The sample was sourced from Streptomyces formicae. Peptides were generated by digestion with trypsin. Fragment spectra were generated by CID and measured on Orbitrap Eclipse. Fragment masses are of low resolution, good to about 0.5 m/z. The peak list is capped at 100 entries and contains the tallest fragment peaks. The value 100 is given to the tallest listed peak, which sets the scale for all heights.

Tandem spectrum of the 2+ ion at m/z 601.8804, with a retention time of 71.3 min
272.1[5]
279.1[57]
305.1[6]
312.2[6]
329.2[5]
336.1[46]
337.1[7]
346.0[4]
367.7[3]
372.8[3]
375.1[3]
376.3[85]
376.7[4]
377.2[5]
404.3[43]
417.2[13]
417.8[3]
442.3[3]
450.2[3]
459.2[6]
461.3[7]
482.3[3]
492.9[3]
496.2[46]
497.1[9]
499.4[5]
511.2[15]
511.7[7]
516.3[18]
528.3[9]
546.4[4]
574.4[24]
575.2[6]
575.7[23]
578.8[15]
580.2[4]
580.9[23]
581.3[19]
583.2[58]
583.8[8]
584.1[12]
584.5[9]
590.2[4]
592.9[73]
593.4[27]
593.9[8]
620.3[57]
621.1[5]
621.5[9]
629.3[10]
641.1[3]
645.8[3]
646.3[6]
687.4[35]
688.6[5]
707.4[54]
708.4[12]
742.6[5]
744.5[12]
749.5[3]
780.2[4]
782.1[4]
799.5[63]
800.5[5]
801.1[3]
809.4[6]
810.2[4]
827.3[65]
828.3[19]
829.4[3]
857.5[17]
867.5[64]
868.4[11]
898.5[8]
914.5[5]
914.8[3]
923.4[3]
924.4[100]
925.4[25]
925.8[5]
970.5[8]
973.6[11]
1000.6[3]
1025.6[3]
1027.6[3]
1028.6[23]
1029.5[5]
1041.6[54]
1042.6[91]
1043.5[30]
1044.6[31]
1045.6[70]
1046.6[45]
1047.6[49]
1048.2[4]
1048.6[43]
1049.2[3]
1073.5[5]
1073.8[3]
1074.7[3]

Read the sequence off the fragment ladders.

Charge 2+ and m/z 601.8804 put the neutral mass of the precursor at 1201.746 Da.

Reading from the C-terminal end, the y series starts at water plus a proton (19.018):
y(n) 346.0: +327.0 = an unresolved gap
y(n) 459.2: +113.2 = L/I
y(n) 516.3: +57.1 = G
y(n) 629.3: +113.0 = L/I
y(n) 742.6: +113.3 = L/I
y(n) 799.5: +56.9 = G
End of the y ladder to MH+: 403.3 = V with the terminal +304.21

b series, read from the N-terminus, starting from a proton (1.007):
b1 404.3: +403.3 = V with the terminal +304.21
b2 461.3: +57.0 = G
b3 574.4: +113.1 = L/I
b4 687.4: +113.0 = L/I
b5 744.5: +57.1 = G
b6 857.5: +113.0 = L/I
b7 914.5: +57.0 = G
b8 1028.6: +114.1 = N
Step from the final b ion to the whole peptide (MH+ - H2O): 156.1 = R

The match is [TMTpro]-VGIIGLGNR (calculated mass 1201.747 Da). The ladders do not distinguish L from I.

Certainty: 99%
Identified fragments: 376.3 is a1, 592.9 is precursor-H2O 2+, 799.5 is y8, 404.3 is b1, 687.4 is b4, 574.4 is b3, 1028.6 is b8, 516.3 is y5, 857.5 is b6, 744.5 is b5, 629.3 is y6, 461.3 is b2, 575.2 is b3 isotope, 459.2 is y4, 800.5 is y8 isotope, 329.2 is y3-NH3, 742.6 is y7, 1029.5 is b8 isotope, 914.5 is b7, 272.1 is y2-NH3, 346.0 is y3, 546.4 is a3, 442.3 is y4-NH3